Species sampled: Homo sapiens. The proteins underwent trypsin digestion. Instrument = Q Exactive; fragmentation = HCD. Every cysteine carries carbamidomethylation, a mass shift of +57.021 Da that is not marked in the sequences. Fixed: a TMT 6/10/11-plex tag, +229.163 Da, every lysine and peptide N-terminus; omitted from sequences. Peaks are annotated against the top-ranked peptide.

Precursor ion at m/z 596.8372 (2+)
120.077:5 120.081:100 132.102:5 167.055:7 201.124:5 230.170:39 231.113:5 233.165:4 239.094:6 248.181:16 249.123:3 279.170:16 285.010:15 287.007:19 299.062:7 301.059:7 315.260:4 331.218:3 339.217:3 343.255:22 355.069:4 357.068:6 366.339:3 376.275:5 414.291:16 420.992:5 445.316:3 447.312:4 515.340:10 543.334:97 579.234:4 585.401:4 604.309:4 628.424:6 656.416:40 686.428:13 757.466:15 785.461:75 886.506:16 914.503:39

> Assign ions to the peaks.
y1	132.102
y2	279.170
b1	343.255
b2	414.291
b3	543.334
b4	656.416
b5	785.461
b6	914.503
a1	315.260
a3	515.340
a4	628.424
a5	757.466
a6	886.506
imm F	120.081
intact tag	230.170

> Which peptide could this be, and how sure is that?
LAELEEFI 0.99

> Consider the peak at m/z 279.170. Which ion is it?
That peak, m/z 279.170, is y2: the last 2 residues (FI), charge 1+.

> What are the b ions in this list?
b1, b2, b3, b4, b5 and b6.